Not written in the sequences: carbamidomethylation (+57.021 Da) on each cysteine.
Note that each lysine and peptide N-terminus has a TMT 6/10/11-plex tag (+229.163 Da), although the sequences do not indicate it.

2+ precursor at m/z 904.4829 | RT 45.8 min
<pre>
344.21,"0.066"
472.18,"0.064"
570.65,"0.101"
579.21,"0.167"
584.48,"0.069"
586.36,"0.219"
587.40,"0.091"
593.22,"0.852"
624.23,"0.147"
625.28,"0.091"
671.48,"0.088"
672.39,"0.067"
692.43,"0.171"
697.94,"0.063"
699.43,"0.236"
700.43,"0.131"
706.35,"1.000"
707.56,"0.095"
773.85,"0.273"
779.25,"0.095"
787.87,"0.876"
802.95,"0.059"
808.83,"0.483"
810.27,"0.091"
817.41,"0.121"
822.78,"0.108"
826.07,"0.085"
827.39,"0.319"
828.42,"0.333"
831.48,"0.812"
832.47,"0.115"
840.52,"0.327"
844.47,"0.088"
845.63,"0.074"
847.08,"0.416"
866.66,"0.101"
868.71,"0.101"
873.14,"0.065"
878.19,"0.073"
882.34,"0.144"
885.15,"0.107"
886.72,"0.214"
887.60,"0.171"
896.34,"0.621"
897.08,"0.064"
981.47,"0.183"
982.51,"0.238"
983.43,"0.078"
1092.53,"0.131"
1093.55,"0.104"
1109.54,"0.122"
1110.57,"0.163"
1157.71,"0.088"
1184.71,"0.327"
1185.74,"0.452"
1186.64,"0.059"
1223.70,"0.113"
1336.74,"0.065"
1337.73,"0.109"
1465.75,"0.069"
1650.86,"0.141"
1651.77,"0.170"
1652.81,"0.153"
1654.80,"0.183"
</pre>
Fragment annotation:
y_5 624.23
y_6 +K 981.47
y_7 +Q 1109.54
y_9 +NI 1336.74
b_1 +N 344.21
b_2 +Q 472.18
b_3 +N 586.36
b_4 +I 699.43
b_5 +Q 827.39
b_6 +K 1184.71
y_7-NH3 1092.53
a_4 671.48
precursor-NH3^2 896.34
b_3 13C 587.40
b_4 13C 700.43
y_7-NH3 13C 1093.55
Top hit: NQNIQKPEYSE
Chance of being right: 0.99
Elemental formula: C73[13C]8H128N18[15N]2O26; Calculated mass: 1806.9518 Da; Mass error: -0.3 ppm; Share of listed intensity explained: 22%; Backbone bonds with an ion: 6 of 10; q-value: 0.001; Protein match: Mitochondrial genome maintenance exonuclease 1 (MGME1, Q9BQP7); Measured neutral mass: 1806.951 Da; Order not shown by the fragments: P7-E11

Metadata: The sample was obtained from Homo sapiens. Recorded for this sample: fraction: 18. The proteins were cleaved with trypsin. Note that the data were acquired on Orbitrap Fusion Lumos with CID fragmentation. MS2 resolution: low (0.5 m/z tolerance).